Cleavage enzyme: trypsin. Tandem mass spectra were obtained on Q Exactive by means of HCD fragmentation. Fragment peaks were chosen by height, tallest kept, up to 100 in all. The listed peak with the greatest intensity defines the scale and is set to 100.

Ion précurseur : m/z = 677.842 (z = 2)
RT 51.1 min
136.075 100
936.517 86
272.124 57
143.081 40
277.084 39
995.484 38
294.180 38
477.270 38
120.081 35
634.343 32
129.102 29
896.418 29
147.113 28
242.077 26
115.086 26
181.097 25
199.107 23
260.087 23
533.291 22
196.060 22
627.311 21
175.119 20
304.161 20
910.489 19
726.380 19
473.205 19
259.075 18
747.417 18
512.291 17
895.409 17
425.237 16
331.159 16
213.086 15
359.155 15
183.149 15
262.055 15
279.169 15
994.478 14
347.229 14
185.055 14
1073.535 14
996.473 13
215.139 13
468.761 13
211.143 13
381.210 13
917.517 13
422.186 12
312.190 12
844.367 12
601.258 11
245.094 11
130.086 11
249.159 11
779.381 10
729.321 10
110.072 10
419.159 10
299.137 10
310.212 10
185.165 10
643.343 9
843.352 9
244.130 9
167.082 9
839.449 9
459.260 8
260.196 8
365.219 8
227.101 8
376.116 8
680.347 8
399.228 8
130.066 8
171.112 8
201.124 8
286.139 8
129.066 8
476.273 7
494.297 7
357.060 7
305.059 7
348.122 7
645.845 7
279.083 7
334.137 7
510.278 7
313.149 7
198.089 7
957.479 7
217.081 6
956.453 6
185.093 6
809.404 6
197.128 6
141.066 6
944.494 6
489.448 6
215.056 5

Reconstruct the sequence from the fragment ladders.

The precursor ion at m/z 677.842 carries charge 2+, so its neutral mass is 1353.669 Da.

The y ions, taken from the C-terminus, build up from water plus a proton (19.018):
y1 147.113: +128.095 = K
y2 294.180: +147.067 = F
y3 365.219: +71.039 = A
y4 512.291: +147.072 = F
y5 627.311: +115.020 = D
y6 726.380: +99.069 = V
y8 936.517: +210.137 = maybe L/I + P; order not shown
From the final y ion to the whole peptide (MH+): 418.16 = unidentified residues

Beginning at a proton (1.007), read the b ions from the N-terminus:
b2 143.081: +142.074 = tentatively A + A
b3 272.124: +129.043 = E
b4 419.159: +147.035 = M(+15.99)

These steps get as far as (142.074 Da)EM(+15.99)(210.137 Da)VDFAFK, leaving the gaps open.

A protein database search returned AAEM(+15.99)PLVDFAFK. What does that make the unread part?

Gap 142.074 -> AA (142.074)
Gap 210.137 -> PL (210.137)
Its calculated mass is 1353.664 Da, and the precursor gives 1353.669.

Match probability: 99%
Ion assignments: a2 = 115.09; imm. F = 120.08; y1-H2O = 129.10; y1-NH3 = 130.09; b2 = 143.08; y1 = 147.11; a3 = 244.13; b3 = 272.12; y2 = 294.18; int PLV = 310.21; int DFA = 334.14; int AEM(+15.99) = 348.12; y3 = 365.22; b4 = 419.16; int PLVD = 425.24; y8 2+ = 468.76; y4 = 512.29; y5 = 627.31; int PLVDFA = 643.34; y6 = 726.38; y8 = 936.52